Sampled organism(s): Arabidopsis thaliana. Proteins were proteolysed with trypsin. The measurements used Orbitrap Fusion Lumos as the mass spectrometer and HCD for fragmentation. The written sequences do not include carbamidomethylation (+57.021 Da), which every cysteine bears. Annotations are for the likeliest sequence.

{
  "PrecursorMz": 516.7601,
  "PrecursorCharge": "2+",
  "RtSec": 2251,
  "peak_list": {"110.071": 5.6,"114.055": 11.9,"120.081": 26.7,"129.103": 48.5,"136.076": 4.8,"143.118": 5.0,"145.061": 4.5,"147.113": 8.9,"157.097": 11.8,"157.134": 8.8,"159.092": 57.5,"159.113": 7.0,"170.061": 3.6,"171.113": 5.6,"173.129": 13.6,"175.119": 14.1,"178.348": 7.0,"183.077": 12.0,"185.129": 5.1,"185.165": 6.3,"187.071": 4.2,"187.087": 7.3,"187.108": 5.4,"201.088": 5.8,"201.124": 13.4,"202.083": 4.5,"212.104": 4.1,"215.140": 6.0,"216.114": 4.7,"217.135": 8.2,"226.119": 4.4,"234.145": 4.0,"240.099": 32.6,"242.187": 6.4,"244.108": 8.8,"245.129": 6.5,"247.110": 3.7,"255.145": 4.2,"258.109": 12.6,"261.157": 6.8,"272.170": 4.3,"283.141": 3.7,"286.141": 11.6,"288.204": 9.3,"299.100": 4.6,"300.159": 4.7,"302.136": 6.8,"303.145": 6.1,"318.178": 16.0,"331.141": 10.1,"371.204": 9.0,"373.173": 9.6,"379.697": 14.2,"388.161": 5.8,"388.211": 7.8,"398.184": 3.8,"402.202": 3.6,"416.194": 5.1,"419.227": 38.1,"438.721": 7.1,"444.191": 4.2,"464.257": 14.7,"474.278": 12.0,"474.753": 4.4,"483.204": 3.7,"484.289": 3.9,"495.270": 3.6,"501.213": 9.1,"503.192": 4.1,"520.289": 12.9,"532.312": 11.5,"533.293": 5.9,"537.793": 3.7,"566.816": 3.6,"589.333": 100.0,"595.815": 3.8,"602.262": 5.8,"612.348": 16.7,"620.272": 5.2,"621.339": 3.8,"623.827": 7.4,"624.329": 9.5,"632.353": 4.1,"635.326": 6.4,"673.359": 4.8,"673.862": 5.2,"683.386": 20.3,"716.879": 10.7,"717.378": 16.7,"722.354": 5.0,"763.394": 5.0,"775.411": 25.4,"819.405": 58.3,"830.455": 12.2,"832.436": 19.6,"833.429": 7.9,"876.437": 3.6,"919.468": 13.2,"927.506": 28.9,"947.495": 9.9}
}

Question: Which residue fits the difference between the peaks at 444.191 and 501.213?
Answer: The gap is 57.022, which matches glycine (G), residue mass 57.021.

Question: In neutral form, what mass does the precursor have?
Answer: The expression (m/z − 1.00728) × 2 evaluates to 1031.506 Da.

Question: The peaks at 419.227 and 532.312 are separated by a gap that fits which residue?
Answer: For a gap of 113.085, the match is leucine or isoleucine (L/I), with residue mass 113.084.

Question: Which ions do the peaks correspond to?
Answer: 114.06: b1+, 129.10: y1-H2O+, 147.11: y1+, 159.09: imm. W, 183.08: b2-H2O+, 201.09: b2+, 240.10: b3-H2O+, 258.11: b3+, 261.16: y2+, 318.18: y3+, 331.14: SGW internal, 379.70: y7-NH3++, 388.16: SGWG internal, 388.21: y7++, 402.20: y4-NH3+, 416.19: a4+, 419.23: y4+, 444.19: b4+, 483.20: b5-H2O+, 501.21: b5+, 532.31: y5+, 589.33: y6+, 775.41: y7+, 832.44: y8+, 919.47: y9+

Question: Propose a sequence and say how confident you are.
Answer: [Acetyl]-ASGWGITGNK
Confidence: firm, 99%
Probable co-eluting peptide: VGDGGSFPFAGALHSK, 3+, precursor 516.26. Ions: 157.10: b2+, 234.15: y2+, 371.20: y3+, 484.29: y4+, 612.35: y6+, 620.27: b7+, 683.39: y7+, 830.46: y8+, 927.51: y9+